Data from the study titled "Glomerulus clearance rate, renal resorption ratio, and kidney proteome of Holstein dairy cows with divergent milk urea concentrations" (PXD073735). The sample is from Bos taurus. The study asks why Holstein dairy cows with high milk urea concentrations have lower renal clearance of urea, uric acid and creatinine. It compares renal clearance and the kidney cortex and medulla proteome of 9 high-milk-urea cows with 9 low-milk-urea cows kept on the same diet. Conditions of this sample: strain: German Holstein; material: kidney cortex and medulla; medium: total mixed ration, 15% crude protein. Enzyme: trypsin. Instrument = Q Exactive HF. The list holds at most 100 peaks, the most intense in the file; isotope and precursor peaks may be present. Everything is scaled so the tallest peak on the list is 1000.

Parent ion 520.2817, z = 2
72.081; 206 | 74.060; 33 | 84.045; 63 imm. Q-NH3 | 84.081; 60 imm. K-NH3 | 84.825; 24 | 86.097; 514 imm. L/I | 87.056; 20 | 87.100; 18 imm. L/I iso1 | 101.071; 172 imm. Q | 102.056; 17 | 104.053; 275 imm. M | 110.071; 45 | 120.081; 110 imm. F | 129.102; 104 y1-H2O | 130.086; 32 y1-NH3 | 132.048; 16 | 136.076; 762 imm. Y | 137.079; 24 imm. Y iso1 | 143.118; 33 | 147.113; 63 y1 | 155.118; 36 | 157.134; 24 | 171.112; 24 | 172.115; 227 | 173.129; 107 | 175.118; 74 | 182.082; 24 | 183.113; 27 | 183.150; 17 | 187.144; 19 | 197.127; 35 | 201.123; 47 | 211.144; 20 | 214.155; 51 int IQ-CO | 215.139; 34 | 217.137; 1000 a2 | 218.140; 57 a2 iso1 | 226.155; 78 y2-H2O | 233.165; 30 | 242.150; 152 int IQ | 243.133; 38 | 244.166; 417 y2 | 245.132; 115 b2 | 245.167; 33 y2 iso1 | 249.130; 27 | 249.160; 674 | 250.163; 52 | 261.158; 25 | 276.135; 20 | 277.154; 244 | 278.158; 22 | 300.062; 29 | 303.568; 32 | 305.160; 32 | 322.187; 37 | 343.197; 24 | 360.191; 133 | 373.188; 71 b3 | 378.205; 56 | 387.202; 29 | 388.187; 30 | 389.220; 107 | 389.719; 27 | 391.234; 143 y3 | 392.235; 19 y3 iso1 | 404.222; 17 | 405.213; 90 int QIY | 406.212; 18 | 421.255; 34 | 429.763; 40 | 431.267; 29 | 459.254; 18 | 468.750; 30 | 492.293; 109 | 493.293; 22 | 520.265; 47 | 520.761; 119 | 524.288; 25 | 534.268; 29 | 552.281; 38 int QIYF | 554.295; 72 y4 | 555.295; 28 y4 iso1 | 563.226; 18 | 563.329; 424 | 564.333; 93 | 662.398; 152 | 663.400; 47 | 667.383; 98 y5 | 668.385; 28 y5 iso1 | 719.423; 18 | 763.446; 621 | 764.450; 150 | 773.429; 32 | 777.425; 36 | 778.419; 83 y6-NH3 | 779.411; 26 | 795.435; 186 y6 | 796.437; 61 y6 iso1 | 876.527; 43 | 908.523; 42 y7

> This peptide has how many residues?
8 residues.

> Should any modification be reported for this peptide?
No, none.

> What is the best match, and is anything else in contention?
MIQIYFPK
Match confidence: 90%
Looks chimeric with: YLTVAAVFR/2 at m/z 520.30, with 175.12 y1, 277.15 b2, 322.19 y2, 421.26 y3, 492.29 y4, 563.33 y5, 662.40 y6, 763.45 y7, 876.53 y8